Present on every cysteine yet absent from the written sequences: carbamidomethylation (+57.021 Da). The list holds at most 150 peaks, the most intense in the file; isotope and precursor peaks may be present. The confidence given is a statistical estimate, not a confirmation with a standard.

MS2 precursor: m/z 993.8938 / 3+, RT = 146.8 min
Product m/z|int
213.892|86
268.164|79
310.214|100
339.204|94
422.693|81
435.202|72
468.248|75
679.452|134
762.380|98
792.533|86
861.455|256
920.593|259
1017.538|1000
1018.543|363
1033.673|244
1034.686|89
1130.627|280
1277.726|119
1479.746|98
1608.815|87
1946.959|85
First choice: LGAKPLVIQLPIGAESDFIGVVDLVEMR (0.90)
Modified residues: none
Mass error: +2.7 ppm
Share of listed intensity explained: 88%
Backbone bonds with an ion: 10 of 27
Protein match: Elongation factor G (fusA, A0A4Y4B0X9)
Location: 157-184
Order not shown by the fragments: L1-V7, P11-E15, S16-F18, G20-V21, D23-V25, E26-R28
Annotated peaks: 268.164 [internal PIG] | 310.214 [internal PLV] | 339.204 [internal QLP] | 435.202 [y3] | 468.248 [internal PIGAE] | 679.452 [b7] | 762.380 [y6] | 792.533 [b8] | 861.455 [y7] | 920.593 [b9] | 1017.538 [y9] | 1018.543 [y9 isotope] | 1033.673 [b10] | 1034.686 [b10 isotope] | 1130.627 [y10] | 1479.746 [y13]

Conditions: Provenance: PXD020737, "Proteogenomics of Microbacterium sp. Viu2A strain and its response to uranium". The sample under study is from Microbacterium sp. Conditions of this sample: strain: Viu2A. Protein cleavage by trypsin. Spectrometer: Q Exactive HF.